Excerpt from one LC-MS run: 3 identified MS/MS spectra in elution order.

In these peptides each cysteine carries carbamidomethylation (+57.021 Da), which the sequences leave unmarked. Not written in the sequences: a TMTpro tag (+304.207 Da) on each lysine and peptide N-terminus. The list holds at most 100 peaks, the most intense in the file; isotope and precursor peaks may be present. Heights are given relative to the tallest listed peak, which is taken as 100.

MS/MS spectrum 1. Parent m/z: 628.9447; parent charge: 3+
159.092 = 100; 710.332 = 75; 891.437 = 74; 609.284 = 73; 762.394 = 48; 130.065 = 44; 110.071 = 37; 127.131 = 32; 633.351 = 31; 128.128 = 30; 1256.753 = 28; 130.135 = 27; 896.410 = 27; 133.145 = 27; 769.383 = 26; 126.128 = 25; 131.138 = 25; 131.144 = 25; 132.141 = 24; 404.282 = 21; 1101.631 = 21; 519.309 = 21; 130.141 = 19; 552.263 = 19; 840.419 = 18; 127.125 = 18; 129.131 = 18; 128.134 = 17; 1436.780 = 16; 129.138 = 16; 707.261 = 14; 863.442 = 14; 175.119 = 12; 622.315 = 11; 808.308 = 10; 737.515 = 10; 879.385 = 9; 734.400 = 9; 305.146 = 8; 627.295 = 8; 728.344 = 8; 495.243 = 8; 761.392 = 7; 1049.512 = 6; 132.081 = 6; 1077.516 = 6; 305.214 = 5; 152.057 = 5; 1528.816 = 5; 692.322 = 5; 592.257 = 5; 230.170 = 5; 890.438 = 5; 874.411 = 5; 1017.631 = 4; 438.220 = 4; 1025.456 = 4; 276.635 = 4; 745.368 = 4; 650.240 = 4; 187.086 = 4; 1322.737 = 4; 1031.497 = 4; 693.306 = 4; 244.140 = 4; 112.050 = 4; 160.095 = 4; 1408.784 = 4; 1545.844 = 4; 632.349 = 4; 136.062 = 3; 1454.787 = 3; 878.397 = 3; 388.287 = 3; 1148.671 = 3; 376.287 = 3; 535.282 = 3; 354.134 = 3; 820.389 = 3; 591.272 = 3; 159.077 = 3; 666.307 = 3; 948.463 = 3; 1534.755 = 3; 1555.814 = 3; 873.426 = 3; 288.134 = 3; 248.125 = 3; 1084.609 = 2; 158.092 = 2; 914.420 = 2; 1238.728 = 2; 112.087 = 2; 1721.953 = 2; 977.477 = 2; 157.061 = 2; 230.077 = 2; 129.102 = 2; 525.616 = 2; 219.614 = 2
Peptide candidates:
1) VDNEEWTGGGGHS[+79.9663]R (99%)
Fragment matches:
mz,ion
110.071,imm. H
112.087,imm. R-NH3
126.128,reporter ion
127.125,reporter ion
127.131,reporter ion
128.128,reporter ion
128.134,reporter ion
129.131,reporter ion
129.138,reporter ion
130.135,reporter ion
130.141,reporter ion
131.138,reporter ion
131.144,reporter ion
132.141,reporter ion
133.145,reporter ion
158.092,y1-NH3
159.077,TG internal
159.092,imm. W
160.095,imm. W 13C
175.119,y1
219.614,y4-H3PO4²⁺
230.077,DN internal
244.140,y2-H3PO4
248.125,y5-H3PO4²⁺
276.635,y6-H3PO4²⁺
288.134,WT internal
305.146,y7-H3PO4²⁺
305.214,whole tag
354.134,y7²⁺
376.287,a1
404.282,b1
438.220,y4-H3PO4
495.243,y5-H3PO4
519.309,b2
552.263,y6-H3PO4
609.284,y7-H3PO4
633.351,b3
650.240,y6
707.261,y7
710.332,y8-H3PO4
734.400,a4
745.368,b4-NH3
762.394,b4
808.308,y8
863.442,a5
873.426,b5-H2O
874.411,b5-NH3
891.437,b5
896.410,y9-H3PO4
1025.456,y10-H3PO4
1077.516,b6

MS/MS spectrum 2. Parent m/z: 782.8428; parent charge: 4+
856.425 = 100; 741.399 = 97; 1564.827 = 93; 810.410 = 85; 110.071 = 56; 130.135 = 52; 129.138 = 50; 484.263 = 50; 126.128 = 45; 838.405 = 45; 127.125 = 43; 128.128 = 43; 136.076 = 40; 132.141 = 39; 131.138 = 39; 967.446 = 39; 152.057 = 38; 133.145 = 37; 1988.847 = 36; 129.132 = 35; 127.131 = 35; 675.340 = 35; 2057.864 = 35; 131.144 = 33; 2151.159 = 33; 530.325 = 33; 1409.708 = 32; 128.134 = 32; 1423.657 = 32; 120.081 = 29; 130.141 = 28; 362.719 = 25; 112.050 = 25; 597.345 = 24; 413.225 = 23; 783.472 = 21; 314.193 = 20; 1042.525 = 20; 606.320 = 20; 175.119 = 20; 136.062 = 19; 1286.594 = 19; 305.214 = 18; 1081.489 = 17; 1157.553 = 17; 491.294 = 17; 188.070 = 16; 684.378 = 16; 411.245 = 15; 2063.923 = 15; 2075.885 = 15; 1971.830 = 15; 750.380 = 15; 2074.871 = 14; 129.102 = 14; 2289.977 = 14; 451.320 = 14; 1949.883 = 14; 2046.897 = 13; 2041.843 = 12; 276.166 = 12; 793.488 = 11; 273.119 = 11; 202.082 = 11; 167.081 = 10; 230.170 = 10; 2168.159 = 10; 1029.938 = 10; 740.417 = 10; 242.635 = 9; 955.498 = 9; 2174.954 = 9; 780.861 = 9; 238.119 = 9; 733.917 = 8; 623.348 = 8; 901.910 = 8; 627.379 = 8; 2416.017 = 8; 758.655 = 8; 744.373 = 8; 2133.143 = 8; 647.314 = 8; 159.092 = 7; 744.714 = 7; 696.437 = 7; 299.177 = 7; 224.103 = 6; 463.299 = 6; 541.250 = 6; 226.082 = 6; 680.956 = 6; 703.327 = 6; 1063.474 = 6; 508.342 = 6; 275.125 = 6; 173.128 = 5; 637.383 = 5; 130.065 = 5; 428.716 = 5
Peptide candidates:
1) WDS[+79.9663]YENFNQHHEDSVDGSLAHTR (99%)
Fragment matches:
mz,ion
110.071,imm. H
120.081,imm. F
126.128,reporter ion
127.125,reporter ion
127.131,reporter ion
128.128,reporter ion
128.134,reporter ion
129.132,reporter ion
129.138,reporter ion
130.135,reporter ion
130.141,reporter ion
131.138,reporter ion
131.144,reporter ion
132.141,reporter ion
133.145,reporter ion
136.076,imm. Y
159.092,imm. W
175.119,y1
242.635,y4²⁺
275.125,HH internal
276.166,y2
299.177,y5²⁺
305.214,whole tag
413.225,y3
428.716,y8²⁺
463.299,a1
484.263,y4
491.294,b1
597.345,y5
606.320,b2
675.340,b3-H3PO4
684.378,y6
703.327,y13-H2O²⁺
741.399,y7
780.861,y14²⁺
838.405,b4-H3PO4
856.425,y8
901.910,y16²⁺
955.498,y9
967.446,b5-H3PO4
1042.525,y10
1081.489,b6-H3PO4
1157.553,y11
1286.594,y12
1423.657,y13
1949.883,y17
1988.847,b13-H3PO4
2046.897,y18-NH3
2063.923,y18
2174.954,b15-H3PO4
2289.977,b16-H3PO4

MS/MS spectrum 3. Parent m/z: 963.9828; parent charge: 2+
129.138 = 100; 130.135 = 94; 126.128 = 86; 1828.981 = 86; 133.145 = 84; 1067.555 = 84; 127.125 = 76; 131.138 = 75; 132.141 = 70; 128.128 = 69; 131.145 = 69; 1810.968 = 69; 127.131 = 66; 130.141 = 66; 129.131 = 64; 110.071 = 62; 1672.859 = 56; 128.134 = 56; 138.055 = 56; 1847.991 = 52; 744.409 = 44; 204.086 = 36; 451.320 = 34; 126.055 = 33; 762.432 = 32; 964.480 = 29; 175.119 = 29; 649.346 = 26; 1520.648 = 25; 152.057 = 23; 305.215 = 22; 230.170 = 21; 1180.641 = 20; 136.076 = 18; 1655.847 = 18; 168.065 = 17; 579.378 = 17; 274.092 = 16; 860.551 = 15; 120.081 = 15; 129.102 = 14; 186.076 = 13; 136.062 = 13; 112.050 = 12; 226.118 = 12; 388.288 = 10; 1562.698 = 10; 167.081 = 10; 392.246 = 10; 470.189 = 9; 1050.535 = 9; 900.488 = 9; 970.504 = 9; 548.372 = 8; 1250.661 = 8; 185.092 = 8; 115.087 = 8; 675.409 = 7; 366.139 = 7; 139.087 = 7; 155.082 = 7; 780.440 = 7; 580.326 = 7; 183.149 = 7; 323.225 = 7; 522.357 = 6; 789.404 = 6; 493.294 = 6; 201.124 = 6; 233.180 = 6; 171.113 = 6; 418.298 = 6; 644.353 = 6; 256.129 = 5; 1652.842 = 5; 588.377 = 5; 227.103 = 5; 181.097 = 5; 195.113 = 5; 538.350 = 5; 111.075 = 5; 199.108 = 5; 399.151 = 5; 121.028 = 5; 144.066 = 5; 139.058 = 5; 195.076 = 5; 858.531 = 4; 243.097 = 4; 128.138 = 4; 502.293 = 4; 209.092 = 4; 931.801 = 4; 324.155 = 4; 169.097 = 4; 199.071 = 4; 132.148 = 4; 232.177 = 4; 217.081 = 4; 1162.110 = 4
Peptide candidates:
1) STSS[+79.9663]LPPEPMEIVR (95%)
Fragment matches:
mz,ion
126.128,reporter ion
127.125,reporter ion
127.131,reporter ion
128.128,reporter ion
128.134,reporter ion
128.138,reporter ion
129.131,reporter ion
129.138,reporter ion
130.135,reporter ion
130.141,reporter ion
131.138,reporter ion
131.145,reporter ion
132.141,reporter ion
132.148,reporter ion
133.145,reporter ion
175.119,y1
305.215,whole tag
324.155,PPE internal
392.246,b1
493.294,b2
580.326,b3
649.346,b4-H3PO4
744.409,y6
762.432,b5-H3PO4
970.504,y8
1050.535,y9-NH3
1067.555,y9
1180.641,y10

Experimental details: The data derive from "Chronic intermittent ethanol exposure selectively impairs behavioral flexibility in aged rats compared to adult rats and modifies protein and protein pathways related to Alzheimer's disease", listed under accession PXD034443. Material from Rattus norvegicus was analysed. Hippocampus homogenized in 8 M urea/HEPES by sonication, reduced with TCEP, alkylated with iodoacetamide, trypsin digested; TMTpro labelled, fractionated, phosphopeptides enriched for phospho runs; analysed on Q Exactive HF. Sample conditions: material: hippocampus; time: young adult (8 weeks old at start); extract: phosphopeptide enrichment; tmt mix: ethanol gavage and water gavage rats; fraction: 10. Digested with trypsin. The instrument in this experiment was Q Exactive HF.